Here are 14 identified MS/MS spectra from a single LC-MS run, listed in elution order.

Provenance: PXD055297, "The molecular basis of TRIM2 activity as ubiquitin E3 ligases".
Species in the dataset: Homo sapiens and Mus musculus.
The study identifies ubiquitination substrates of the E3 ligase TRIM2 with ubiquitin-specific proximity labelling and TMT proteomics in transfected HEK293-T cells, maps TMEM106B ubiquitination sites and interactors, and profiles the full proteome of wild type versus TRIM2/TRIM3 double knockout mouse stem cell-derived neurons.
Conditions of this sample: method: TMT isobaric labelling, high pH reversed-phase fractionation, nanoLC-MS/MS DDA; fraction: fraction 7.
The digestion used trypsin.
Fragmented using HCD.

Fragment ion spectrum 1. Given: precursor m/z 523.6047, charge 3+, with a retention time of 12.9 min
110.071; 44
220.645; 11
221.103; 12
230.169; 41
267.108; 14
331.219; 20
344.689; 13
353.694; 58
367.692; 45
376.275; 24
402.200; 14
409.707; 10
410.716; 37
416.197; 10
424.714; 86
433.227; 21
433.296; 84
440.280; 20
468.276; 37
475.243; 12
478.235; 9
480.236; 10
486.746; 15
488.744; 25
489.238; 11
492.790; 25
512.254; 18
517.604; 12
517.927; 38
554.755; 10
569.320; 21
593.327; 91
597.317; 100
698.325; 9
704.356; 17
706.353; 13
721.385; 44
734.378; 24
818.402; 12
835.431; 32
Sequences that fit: {"[TMT6plex]-THEHNQC[Carbamidomethyl]GK[TMT6plex]": "very high, 99%"}
Peaks accounted for:
110.071; 44 imm. H
220.645; 11 none
221.103; 12 none
230.169; 41 tag ion
267.108; 14 internal-HE
331.219; 20 b(1)+
344.689; 13 none
353.694; 58 none
367.692; 45 b(4)++
376.275; 24 y(1)+
402.200; 14 none
409.707; 10 y(5)-NH3++
410.716; 37 none
416.197; 10 b(5)-NH3++
424.714; 86 b(5)++
433.227; 21 none
433.296; 84 y(2)+
440.280; 20 a(2)+
468.276; 37 b(2)+
475.243; 12 none
478.235; 9 y(6)-NH3++
480.236; 10 none
486.746; 15 y(6)++
488.744; 25 b(6)++
489.238; 11 none
492.790; 25 none
512.254; 18 none
517.604; 12 precursor-H2O+++
517.927; 38 precursor-NH3+++
554.755; 10 none
569.320; 21 a(3)+
593.327; 91 y(3)+
597.317; 100 b(3)+
698.325; 9 none
704.356; 17 y(4)-NH3+
706.353; 13 none
721.385; 44 y(4)+
734.378; 24 b(4)+
818.402; 12 y(5)-NH3+
835.431; 32 y(5)+

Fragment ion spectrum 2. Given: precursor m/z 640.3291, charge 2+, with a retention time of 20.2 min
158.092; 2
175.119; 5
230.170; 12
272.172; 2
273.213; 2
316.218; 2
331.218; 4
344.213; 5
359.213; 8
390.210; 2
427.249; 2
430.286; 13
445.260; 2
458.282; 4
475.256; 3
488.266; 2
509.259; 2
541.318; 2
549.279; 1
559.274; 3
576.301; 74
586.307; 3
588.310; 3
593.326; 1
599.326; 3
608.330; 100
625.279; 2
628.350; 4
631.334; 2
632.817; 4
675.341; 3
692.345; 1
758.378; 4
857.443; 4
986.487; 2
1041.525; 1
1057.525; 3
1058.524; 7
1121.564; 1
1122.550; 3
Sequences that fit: {"[TMT6plex]-EVM[Oxidation]SPTGSAR": "very high, 99%"}
Peaks accounted for:
158.092; 2 y(1)-NH3+
175.119; 5 y(1)+
230.170; 12 tag ion
272.172; 2 none
273.213; 2 none
316.218; 2 none
331.218; 4 a(1)+
344.213; 5 none
359.213; 8 b(1)+
390.210; 2 y(4)+
427.249; 2 none
430.286; 13 a(2)+
445.260; 2 none
458.282; 4 b(2)+
475.256; 3 none
488.266; 2 none
509.259; 2 none
541.318; 2 b(3)-CH4SO+
549.279; 1 none
559.274; 3 none
576.301; 74 none
586.307; 3 none
588.310; 3 y(6)+
593.326; 1 none
599.326; 3 none
608.330; 100 precursor-CH4SO++
625.279; 2 none
628.350; 4 b(4)-CH4SO+
631.334; 2 none
632.817; 4 none
675.341; 3 y(7)+
692.345; 1 b(4)+
758.378; 4 y(8)-CH4SO+
857.443; 4 y(9)-CH4SO+
986.487; 2 none
1041.525; 1 none
1057.525; 3 none
1058.524; 7 none
1121.564; 1 none
1122.550; 3 none

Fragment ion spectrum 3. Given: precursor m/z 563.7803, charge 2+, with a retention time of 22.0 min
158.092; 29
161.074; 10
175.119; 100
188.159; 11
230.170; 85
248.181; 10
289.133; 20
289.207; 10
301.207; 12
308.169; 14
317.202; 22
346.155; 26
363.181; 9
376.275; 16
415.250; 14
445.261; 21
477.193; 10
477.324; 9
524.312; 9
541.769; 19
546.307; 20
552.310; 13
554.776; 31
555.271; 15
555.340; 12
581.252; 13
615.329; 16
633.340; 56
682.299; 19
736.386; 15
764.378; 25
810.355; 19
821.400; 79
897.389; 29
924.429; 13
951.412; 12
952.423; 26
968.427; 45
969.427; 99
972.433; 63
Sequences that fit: {"[TMT6plex]-SQTSMGMR": "very high, 99%"}
Peaks accounted for:
158.092; 29 y(1)-NH3+
161.074; 10 none
175.119; 100 y(1)+
188.159; 11 none
230.170; 85 tag ion
248.181; 10 none
289.133; 20 y(2)-NH3+
289.207; 10 a(1)+
301.207; 12 none
308.169; 14 none
317.202; 22 b(1)+
346.155; 26 y(3)-NH3+
363.181; 9 y(3)+
376.275; 16 none
415.250; 14 none
445.261; 21 b(2)+
477.193; 10 y(4)-NH3+
477.324; 9 none
524.312; 9 none
541.769; 19 none
546.307; 20 b(3)+
552.310; 13 none
554.776; 31 precursor-H2O++
555.271; 15 precursor-NH3++
555.340; 12 none
581.252; 13 y(5)+
615.329; 16 b(4)-H2O+
633.340; 56 b(4)+
682.299; 19 y(6)+
736.386; 15 a(5)+
764.378; 25 b(5)+
810.355; 19 y(7)+
821.400; 79 b(6)+
897.389; 29 none
924.429; 13 none
951.412; 12 none
952.423; 26 none
968.427; 45 none
969.427; 99 none
972.433; 63 none

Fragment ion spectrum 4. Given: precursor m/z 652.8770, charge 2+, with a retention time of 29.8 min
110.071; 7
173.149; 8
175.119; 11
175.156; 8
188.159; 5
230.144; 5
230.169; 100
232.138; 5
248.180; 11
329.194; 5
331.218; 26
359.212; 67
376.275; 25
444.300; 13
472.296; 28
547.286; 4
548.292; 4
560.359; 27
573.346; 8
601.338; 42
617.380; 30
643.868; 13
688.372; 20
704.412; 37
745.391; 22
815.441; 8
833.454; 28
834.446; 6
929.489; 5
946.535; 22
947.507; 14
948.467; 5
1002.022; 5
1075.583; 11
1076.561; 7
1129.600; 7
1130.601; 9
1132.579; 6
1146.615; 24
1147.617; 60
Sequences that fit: {"[TMT6plex]-EIESGPSK[TMT6plex]": "very high, 99%"}
Peaks accounted for:
110.071; 7 none
173.149; 8 none
175.119; 11 none
175.156; 8 none
188.159; 5 none
230.144; 5 none
230.169; 100 tag ion
232.138; 5 none
248.180; 11 none
329.194; 5 none
331.218; 26 a(1)+
359.212; 67 b(1)+
376.275; 25 y(1)+
444.300; 13 a(2)+
472.296; 28 b(2)+
547.286; 4 none
548.292; 4 none
560.359; 27 y(3)+
573.346; 8 a(3)+
601.338; 42 b(3)+
617.380; 30 y(4)+
643.868; 13 precursor-H2O++
688.372; 20 b(4)+
704.412; 37 y(5)+
745.391; 22 b(5)+
815.441; 8 y(6)-H2O+
833.454; 28 y(6)+
834.446; 6 none
929.489; 5 none
946.535; 22 y(7)+
947.507; 14 none
948.467; 5 none
1002.022; 5 none
1075.583; 11 none
1076.561; 7 none
1129.600; 7 none
1130.601; 9 none
1132.579; 6 none
1146.615; 24 none
1147.617; 60 none

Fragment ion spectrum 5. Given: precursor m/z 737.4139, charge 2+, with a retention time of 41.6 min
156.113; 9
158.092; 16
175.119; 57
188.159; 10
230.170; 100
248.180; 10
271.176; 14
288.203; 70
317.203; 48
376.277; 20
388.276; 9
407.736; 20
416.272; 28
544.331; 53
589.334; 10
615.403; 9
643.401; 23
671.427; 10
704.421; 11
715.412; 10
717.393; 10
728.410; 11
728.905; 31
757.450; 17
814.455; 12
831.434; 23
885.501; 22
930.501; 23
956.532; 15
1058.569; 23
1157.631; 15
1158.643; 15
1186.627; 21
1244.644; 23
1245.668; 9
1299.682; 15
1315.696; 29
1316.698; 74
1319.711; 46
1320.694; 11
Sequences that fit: {"[TMT6plex]-SVQVNGAATELR": "very high, 99%"}
Peaks accounted for:
156.113; 9 none
158.092; 16 y(1)-NH3+
175.119; 57 y(1)+
188.159; 10 none
230.170; 100 tag ion
248.180; 10 none
271.176; 14 y(2)-NH3+
288.203; 70 y(2)+
317.203; 48 b(1)+
376.277; 20 none
388.276; 9 a(2)+
407.736; 20 none
416.272; 28 b(2)+
544.331; 53 b(3)+
589.334; 10 y(5)+
615.403; 9 a(4)+
643.401; 23 b(4)+
671.427; 10 none
704.421; 11 none
715.412; 10 none
717.393; 10 y(7)+
728.410; 11 precursor-H2O++
728.905; 31 precursor-NH3++
757.450; 17 b(5)+
814.455; 12 b(6)+
831.434; 23 y(8)+
885.501; 22 b(7)+
930.501; 23 y(9)+
956.532; 15 b(8)+
1058.569; 23 y(10)+
1157.631; 15 y(11)+
1158.643; 15 y(11)+ isotope
1186.627; 21 b(10)+
1244.644; 23 none
1245.668; 9 none
1299.682; 15 none
1315.696; 29 none
1316.698; 74 none
1319.711; 46 none
1320.694; 11 none

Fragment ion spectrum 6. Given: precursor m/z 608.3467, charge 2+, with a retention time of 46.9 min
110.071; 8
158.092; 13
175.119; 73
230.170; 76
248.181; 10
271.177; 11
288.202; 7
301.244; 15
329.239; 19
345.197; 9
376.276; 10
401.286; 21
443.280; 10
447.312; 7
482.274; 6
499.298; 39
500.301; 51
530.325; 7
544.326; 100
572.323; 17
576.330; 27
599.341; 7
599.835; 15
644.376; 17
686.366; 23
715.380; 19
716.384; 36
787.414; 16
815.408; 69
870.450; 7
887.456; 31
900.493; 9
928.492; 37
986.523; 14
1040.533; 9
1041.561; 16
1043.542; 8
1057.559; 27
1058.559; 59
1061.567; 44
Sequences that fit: {"[TMT6plex]-VNENELLR": "very high, 99%"}
Peaks accounted for:
110.071; 8 none
158.092; 13 y(1)-NH3+
175.119; 73 y(1)+
230.170; 76 tag ion
248.181; 10 none
271.177; 11 y(2)-NH3+
288.202; 7 y(2)+
301.244; 15 a(1)+
329.239; 19 b(1)+
345.197; 9 none
376.276; 10 none
401.286; 21 y(3)+
443.280; 10 b(2)+
447.312; 7 none
482.274; 6 none
499.298; 39 none
500.301; 51 none
530.325; 7 y(4)+
544.326; 100 a(3)+
572.323; 17 b(3)+
576.330; 27 none
599.341; 7 precursor-H2O++
599.835; 15 precursor-NH3++
644.376; 17 y(5)+
686.366; 23 b(4)+
715.380; 19 none
716.384; 36 none
787.414; 16 a(5)+
815.408; 69 b(5)+
870.450; 7 none
887.456; 31 y(7)+
900.493; 9 a(6)+
928.492; 37 b(6)+
986.523; 14 none
1040.533; 9 none
1041.561; 16 none
1043.542; 8 none
1057.559; 27 none
1058.559; 59 none
1061.567; 44 none

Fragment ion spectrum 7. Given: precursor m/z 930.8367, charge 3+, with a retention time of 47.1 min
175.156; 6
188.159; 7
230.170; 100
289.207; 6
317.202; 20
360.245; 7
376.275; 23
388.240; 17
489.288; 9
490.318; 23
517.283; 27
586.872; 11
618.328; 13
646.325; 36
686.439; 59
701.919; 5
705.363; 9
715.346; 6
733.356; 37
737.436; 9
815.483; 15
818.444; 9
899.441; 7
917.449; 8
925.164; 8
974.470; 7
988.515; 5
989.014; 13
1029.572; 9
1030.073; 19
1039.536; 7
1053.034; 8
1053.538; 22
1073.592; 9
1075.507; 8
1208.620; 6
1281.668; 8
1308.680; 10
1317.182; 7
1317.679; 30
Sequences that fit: {"[TMT6plex]-SAEESPSGTLEATEK[TMT6plex]EPVNK[TMT6plex]": "very high, 99%"}
Peaks accounted for:
175.156; 6 none
188.159; 7 none
230.170; 100 tag ion
289.207; 6 a(1)+
317.202; 20 b(1)+
360.245; 7 a(2)+
376.275; 23 y(1)+
388.240; 17 b(2)+
489.288; 9 a(3)+
490.318; 23 y(2)+
517.283; 27 b(3)+
586.872; 11 y(6)++
618.328; 13 a(4)+
646.325; 36 b(4)+
686.439; 59 y(4)+
701.919; 5 y(8)++
705.363; 9 a(5)+
715.346; 6 b(5)-H2O+
733.356; 37 b(5)+
737.436; 9 y(9)++
815.483; 15 y(5)+
818.444; 9 none
899.441; 7 none
917.449; 8 b(7)+
925.164; 8 precursor-NH3+++
974.470; 7 b(8)+
988.515; 5 b(15)++
989.014; 13 none
1029.572; 9 y(15)++
1030.073; 19 y(15)++ isotope
1039.536; 7 none
1053.034; 8 b(16)++
1053.538; 22 none
1073.592; 9 none
1075.507; 8 b(9)+
1208.620; 6 none
1281.668; 8 none
1308.680; 10 none
1317.182; 7 none
1317.679; 30 none

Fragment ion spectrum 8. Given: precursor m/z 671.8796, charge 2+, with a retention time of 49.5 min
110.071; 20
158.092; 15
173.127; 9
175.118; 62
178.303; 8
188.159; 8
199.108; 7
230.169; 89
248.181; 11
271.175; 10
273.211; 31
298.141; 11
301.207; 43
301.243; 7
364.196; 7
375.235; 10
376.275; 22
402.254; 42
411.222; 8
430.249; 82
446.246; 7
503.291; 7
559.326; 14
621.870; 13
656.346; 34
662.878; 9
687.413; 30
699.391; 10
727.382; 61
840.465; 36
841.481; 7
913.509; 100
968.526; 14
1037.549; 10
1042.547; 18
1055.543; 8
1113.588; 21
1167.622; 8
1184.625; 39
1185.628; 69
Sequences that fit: {"[TMT6plex]-AEPEALQSLR": "very high, 99%"}
Peaks accounted for:
110.071; 20 none
158.092; 15 y(1)-NH3+
173.127; 9 none
175.118; 62 y(1)+
178.303; 8 none
188.159; 8 none
199.108; 7 none
230.169; 89 tag ion
248.181; 11 none
271.175; 10 y(2)-NH3+
273.211; 31 a(1)+
298.141; 11 internal-PEA
301.207; 43 b(1)+
301.243; 7 none
364.196; 7 none
375.235; 10 y(3)+
376.275; 22 none
402.254; 42 a(2)+
411.222; 8 internal-PEAL
430.249; 82 b(2)+
446.246; 7 none
503.291; 7 y(4)+
559.326; 14 none
621.870; 13 none
656.346; 34 b(4)+
662.878; 9 precursor-H2O++
687.413; 30 y(6)+
699.391; 10 a(5)+
727.382; 61 b(5)+
840.465; 36 b(6)+
841.481; 7 none
913.509; 100 y(8)+
968.526; 14 b(7)+
1037.549; 10 b(8)-H2O+
1042.547; 18 y(9)+
1055.543; 8 none
1113.588; 21 none
1167.622; 8 none
1184.625; 39 none
1185.628; 69 none

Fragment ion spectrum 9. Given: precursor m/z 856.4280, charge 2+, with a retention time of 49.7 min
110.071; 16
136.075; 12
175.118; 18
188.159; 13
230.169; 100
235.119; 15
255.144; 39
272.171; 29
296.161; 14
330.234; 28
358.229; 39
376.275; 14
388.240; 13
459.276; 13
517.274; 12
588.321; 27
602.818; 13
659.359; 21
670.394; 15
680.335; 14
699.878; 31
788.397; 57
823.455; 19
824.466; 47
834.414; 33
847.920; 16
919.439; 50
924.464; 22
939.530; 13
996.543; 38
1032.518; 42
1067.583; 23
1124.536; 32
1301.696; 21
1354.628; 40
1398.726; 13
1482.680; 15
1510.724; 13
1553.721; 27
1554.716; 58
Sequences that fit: {"[TMT6plex]-QTEAEMLYGSTPR": "very high, 99%"}
Peaks accounted for:
110.071; 16 none
136.075; 12 imm. Y
175.118; 18 y(1)+
188.159; 13 none
230.169; 100 tag ion
235.119; 15 none
255.144; 39 y(2)-NH3+
272.171; 29 y(2)+
296.161; 14 none
330.234; 28 a(1)+
358.229; 39 b(1)+
376.275; 14 none
388.240; 13 none
459.276; 13 b(2)+
517.274; 12 y(5)+
588.321; 27 b(3)+
602.818; 13 none
659.359; 21 b(4)+
670.394; 15 none
680.335; 14 y(6)+
699.878; 31 none
788.397; 57 b(5)+
823.455; 19 none
824.466; 47 none
834.414; 33 none
847.920; 16 precursor-NH3++
919.439; 50 b(6)+
924.464; 22 y(8)+
939.530; 13 none
996.543; 38 none
1032.518; 42 b(7)+
1067.583; 23 none
1124.536; 32 y(10)+
1301.696; 21 none
1354.628; 40 y(12)+
1398.726; 13 none
1482.680; 15 none
1510.724; 13 none
1553.721; 27 none
1554.716; 58 none

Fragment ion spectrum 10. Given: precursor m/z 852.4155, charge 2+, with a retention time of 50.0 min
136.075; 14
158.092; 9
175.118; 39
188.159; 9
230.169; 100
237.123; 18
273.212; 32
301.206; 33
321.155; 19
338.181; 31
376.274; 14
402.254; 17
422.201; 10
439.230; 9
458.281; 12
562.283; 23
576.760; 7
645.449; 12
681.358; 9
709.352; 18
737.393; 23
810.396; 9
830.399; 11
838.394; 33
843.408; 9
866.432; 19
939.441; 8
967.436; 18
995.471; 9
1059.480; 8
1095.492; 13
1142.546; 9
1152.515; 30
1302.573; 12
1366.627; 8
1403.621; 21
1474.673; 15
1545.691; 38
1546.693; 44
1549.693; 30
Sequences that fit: {"[TMT6plex]-ATC[Carbamidomethyl]FEEQGITYR": "very high, 99%"}
Peaks accounted for:
136.075; 14 imm. Y
158.092; 9 y(1)-NH3+
175.118; 39 y(1)+
188.159; 9 none
230.169; 100 tag ion
237.123; 18 none
273.212; 32 a(1)+
301.206; 33 b(1)+
321.155; 19 y(2)-NH3+
338.181; 31 y(2)+
376.274; 14 none
402.254; 17 b(2)+
422.201; 10 y(3)-NH3+
439.230; 9 y(3)+
458.281; 12 none
562.283; 23 b(3)+
576.760; 7 none
645.449; 12 none
681.358; 9 a(4)+
709.352; 18 b(4)+
737.393; 23 y(6)+
810.396; 9 a(5)+
830.399; 11 none
838.394; 33 b(5)+
843.408; 9 precursor-H2O++
866.432; 19 y(7)+
939.441; 8 a(6)+
967.436; 18 b(6)+
995.471; 9 y(8)+
1059.480; 8 none
1095.492; 13 b(7)+
1142.546; 9 y(9)+
1152.515; 30 b(8)+
1302.573; 12 y(10)+
1366.627; 8 none
1403.621; 21 y(11)+
1474.673; 15 none
1545.691; 38 none
1546.693; 44 none
1549.693; 30 none

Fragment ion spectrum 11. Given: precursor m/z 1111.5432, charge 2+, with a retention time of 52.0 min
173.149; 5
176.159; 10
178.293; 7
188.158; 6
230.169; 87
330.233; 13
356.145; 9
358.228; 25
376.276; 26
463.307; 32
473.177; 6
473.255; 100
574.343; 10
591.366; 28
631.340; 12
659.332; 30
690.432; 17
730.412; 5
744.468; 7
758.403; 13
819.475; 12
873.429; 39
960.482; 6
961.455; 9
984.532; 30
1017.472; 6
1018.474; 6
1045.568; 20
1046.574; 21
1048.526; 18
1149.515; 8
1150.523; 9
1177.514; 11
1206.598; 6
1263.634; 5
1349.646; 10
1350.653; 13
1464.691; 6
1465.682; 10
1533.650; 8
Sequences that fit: {"[TMT6plex]-QDWVDSGC[Carbamidomethyl]PEEVQSK[TMT6plex]": "very high, 99%"}
Peaks accounted for:
173.149; 5 none
176.159; 10 none
178.293; 7 none
188.158; 6 none
230.169; 87 tag ion
330.233; 13 a(1)+
356.145; 9 internal-PEE
358.228; 25 b(1)+
376.276; 26 y(1)+
463.307; 32 y(2)+
473.177; 6 none
473.255; 100 b(2)+
574.343; 10 y(3)-NH3+
591.366; 28 y(3)+
631.340; 12 a(3)+
659.332; 30 b(3)+
690.432; 17 y(4)+
730.412; 5 a(4)+
744.468; 7 none
758.403; 13 b(4)+
819.475; 12 y(5)+
873.429; 39 b(5)+
960.482; 6 none
961.455; 9 none
984.532; 30 none
1017.472; 6 none
1018.474; 6 none
1045.568; 20 y(7)+
1046.574; 21 y(7)+ isotope
1048.526; 18 none
1149.515; 8 a(8)+
1150.523; 9 a(8)+ isotope
1177.514; 11 b(8)+
1206.598; 6 none
1263.634; 5 none
1349.646; 10 y(10)+
1350.653; 13 y(10)+ isotope
1464.691; 6 y(11)+
1465.682; 10 y(11)+ isotope
1533.650; 8 none

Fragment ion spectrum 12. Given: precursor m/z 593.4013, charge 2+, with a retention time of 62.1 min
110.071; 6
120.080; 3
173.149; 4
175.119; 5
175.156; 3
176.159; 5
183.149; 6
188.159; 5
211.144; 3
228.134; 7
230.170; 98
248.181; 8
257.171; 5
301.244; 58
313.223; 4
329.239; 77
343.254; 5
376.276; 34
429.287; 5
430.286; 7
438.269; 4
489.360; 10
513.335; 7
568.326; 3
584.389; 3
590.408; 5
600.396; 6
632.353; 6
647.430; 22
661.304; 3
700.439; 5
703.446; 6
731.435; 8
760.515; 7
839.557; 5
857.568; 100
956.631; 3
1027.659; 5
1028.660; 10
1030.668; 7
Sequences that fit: {"[TMT6plex]-VPLGTLK[TMT6plex]": "very high, 99%"}
Peaks accounted for:
110.071; 6 none
120.080; 3 none
173.149; 4 none
175.119; 5 none
175.156; 3 none
176.159; 5 none
183.149; 6 internal-PL-CO
188.159; 5 none
211.144; 3 internal-PL
228.134; 7 none
230.170; 98 tag ion
248.181; 8 none
257.171; 5 none
301.244; 58 a(1)+
313.223; 4 none
329.239; 77 b(1)+
343.254; 5 none
376.276; 34 y(1)+
429.287; 5 y(6)++
430.286; 7 none
438.269; 4 none
489.360; 10 y(2)+
513.335; 7 none
568.326; 3 none
584.389; 3 none
590.408; 5 y(3)+
600.396; 6 none
632.353; 6 none
647.430; 22 y(4)+
661.304; 3 none
700.439; 5 none
703.446; 6 none
731.435; 8 none
760.515; 7 y(5)+
839.557; 5 y(6)-H2O+
857.568; 100 y(6)+
956.631; 3 none
1027.659; 5 none
1028.660; 10 none
1030.668; 7 none

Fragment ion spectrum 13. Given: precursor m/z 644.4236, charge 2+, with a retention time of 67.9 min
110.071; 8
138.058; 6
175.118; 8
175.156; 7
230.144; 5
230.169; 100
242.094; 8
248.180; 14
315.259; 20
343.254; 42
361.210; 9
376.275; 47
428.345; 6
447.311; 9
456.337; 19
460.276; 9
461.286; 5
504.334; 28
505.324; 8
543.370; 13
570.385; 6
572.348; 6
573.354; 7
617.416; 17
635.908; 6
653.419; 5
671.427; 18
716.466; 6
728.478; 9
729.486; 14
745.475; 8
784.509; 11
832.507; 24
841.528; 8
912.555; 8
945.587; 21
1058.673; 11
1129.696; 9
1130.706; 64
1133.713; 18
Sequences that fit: {"[TMT6plex]-ILSQIQK[TMT6plex]": "high, 85%", "[TMT6plex]-LLSQLQK[TMT6plex]": "very low, 5%", "[TMT6plex]-ILSQLQK[TMT6plex]": "very low, 5%"}
I/L variants: identical fragment masses.
Peaks accounted for (best match):
110.071; 8 none
138.058; 6 none
175.118; 8 none
175.156; 7 none
230.144; 5 none
230.169; 100 tag ion
242.094; 8 none
248.180; 14 none
315.259; 20 a(1)+
343.254; 42 b(1)+
361.210; 9 none
376.275; 47 y(1)+
428.345; 6 a(2)+
447.311; 9 none
456.337; 19 b(2)+
460.276; 9 none
461.286; 5 none
504.334; 28 y(2)+
505.324; 8 none
543.370; 13 b(3)+
570.385; 6 none
572.348; 6 none
573.354; 7 none
617.416; 17 y(3)+
635.908; 6 precursor-NH3++
653.419; 5 b(4)-H2O+
671.427; 18 b(4)+
716.466; 6 none
728.478; 9 none
729.486; 14 none
745.475; 8 y(4)+
784.509; 11 b(5)+
832.507; 24 y(5)+
841.528; 8 none
912.555; 8 none
945.587; 21 y(6)+
1058.673; 11 none
1129.696; 9 none
1130.706; 64 none
1133.713; 18 none

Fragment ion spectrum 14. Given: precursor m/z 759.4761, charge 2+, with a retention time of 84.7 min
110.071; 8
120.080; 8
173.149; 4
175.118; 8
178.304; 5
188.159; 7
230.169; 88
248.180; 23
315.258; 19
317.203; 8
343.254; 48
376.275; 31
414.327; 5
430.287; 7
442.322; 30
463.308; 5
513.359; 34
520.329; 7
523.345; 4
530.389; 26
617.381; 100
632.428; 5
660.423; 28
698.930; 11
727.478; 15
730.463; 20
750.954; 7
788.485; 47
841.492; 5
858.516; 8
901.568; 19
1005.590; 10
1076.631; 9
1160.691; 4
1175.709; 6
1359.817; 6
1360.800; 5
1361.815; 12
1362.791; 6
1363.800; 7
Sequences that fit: {"[TMT6plex]-LVAFQLPGSK[TMT6plex]": "very high, 99%"}
Peaks accounted for:
110.071; 8 none
120.080; 8 imm. F
173.149; 4 none
175.118; 8 none
178.304; 5 none
188.159; 7 none
230.169; 88 tag ion
248.180; 23 none
315.258; 19 a(1)+
317.203; 8 none
343.254; 48 b(1)+
376.275; 31 y(1)+
414.327; 5 a(2)+
430.287; 7 none
442.322; 30 b(2)+
463.308; 5 y(2)+
513.359; 34 b(3)+
520.329; 7 y(3)+
523.345; 4 none
530.389; 26 none
617.381; 100 y(4)+
632.428; 5 a(4)+
660.423; 28 b(4)+
698.930; 11 none
727.478; 15 none
730.463; 20 y(5)+
750.954; 7 precursor-NH3++
788.485; 47 b(5)+
841.492; 5 y(6)-NH3+
858.516; 8 y(6)+
901.568; 19 b(6)+
1005.590; 10 y(7)+
1076.631; 9 y(8)+
1160.691; 4 none
1175.709; 6 none
1359.817; 6 none
1360.800; 5 none
1361.815; 12 none
1362.791; 6 none
1363.800; 7 none